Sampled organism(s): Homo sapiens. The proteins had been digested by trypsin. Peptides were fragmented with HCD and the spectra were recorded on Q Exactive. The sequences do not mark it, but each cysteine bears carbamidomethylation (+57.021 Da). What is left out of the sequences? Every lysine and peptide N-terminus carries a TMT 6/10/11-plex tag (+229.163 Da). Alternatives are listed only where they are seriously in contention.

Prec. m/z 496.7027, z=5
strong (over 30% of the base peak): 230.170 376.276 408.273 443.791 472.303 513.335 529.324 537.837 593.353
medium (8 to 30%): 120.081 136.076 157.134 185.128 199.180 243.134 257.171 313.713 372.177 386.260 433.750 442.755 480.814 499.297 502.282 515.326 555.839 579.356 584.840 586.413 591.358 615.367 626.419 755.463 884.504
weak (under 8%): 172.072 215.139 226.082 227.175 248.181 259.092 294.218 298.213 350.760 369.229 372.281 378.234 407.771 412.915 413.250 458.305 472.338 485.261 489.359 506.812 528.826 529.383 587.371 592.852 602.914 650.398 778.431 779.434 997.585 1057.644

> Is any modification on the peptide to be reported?
No, there is none to report.

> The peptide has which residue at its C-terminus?
Lysine, symbol K.

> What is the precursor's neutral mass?
2478.477 Da, found by subtracting 1.00728 from the m/z and multiplying the difference by 5.

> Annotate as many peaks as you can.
{"y1": 376.276, "y2": 513.335, "y2^2": 257.171, "y3": 626.419, "y3^2": 313.713, "y4": 755.463, "y4^2": 378.234, "y5": 884.504, "y5^2": 442.755, "y6": 997.585, "y6^2": 499.297, "y7^2": 555.839, "y8^2": 591.358, "b1^2": 294.218, "b2^2": 350.760, "b3^2": 408.273, "b4^2": 443.791, "b5^2": 472.303, "b6": 1057.644, "b6^2": 529.324, "b7^2": 593.353, "y4-18^2": 369.229, "y5-18^2": 433.750, "b7-17^2": 584.840, "int LA-28": 157.134, "int GN": 172.072, "int LA": 185.128, "int LI-28": 199.180, "int IE-28": 215.139, "int LI": 227.175, "int IE": 243.134, "int EE": 259.092, "int LAL": 298.213, "int IEE": 372.177, "int LIEE": 485.261, "cleaved tag": 230.170}

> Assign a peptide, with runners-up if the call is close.
KLDAGNQLALIEELHK
Confidence: 99%
Further peaks fit a co-eluting peptide: QSGLYFIKPLK (4+, m/z 496.07): y2 489.359, b3 502.282, y3 586.413, b4 615.367, b5 778.431